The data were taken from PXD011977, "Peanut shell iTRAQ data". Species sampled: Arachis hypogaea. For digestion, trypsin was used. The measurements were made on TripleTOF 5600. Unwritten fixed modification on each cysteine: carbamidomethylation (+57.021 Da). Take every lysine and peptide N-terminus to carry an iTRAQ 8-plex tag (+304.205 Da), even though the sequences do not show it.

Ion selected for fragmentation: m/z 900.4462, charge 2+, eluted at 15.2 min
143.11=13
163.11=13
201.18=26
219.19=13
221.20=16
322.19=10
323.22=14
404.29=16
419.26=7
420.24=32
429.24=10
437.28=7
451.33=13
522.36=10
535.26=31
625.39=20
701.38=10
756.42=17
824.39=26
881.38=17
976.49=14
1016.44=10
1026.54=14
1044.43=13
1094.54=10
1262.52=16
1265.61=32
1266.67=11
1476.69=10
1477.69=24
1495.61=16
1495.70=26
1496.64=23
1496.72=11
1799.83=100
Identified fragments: 625.39: y(3), 756.42: y(4), 976.49: y(6), 1265.61: y(9), 420.24: b(1), 535.26: b(2), 824.39: b(5), 881.38: b(6), 1262.52: b(9)
Proposed sequence: DN[+0.9840]SMAGYMSSK, probability 0.98
Molecular formula: C61[13C]14H122N18[15N]2O26S2
Precursor error: +4.9 ppm
Backbone bonds with an ion: 7 of 10
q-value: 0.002